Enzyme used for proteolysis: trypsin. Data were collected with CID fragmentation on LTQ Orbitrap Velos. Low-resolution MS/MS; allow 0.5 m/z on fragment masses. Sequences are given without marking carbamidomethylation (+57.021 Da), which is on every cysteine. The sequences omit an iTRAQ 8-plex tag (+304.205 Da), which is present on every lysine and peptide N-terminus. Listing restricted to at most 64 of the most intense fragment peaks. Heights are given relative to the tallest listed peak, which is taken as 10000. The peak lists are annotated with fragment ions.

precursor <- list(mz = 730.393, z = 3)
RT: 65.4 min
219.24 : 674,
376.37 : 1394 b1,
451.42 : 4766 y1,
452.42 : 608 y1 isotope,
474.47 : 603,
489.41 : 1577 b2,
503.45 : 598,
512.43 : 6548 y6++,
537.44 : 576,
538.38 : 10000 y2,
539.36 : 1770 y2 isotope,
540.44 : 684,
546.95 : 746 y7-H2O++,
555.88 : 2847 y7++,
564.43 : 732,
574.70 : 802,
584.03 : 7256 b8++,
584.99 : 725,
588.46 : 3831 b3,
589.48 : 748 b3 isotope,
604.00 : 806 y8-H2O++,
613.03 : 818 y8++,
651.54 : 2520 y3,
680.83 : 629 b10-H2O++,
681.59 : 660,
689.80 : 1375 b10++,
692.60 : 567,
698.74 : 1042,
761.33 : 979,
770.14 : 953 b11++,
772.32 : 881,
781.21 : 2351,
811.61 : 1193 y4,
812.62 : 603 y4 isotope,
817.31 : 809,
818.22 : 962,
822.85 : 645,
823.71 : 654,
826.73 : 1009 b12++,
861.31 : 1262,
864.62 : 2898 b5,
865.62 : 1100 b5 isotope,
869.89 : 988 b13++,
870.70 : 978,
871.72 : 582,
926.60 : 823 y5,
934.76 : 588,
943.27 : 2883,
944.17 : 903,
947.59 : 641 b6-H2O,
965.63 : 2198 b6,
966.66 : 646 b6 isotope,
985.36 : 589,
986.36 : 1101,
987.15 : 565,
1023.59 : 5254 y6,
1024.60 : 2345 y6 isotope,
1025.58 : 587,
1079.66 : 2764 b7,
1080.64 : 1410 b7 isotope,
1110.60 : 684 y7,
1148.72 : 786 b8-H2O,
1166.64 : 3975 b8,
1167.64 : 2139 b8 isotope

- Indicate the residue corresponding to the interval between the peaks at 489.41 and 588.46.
  Gap 99.05: valine (V), residue mass 99.07.

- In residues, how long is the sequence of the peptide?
  It has 14 residues.

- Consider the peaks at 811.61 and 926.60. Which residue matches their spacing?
  A difference of 114.99 is observed; it matches aspartate (D), residue mass 115.03.

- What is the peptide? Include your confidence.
  ALVEFTNSPDCLSK, 99%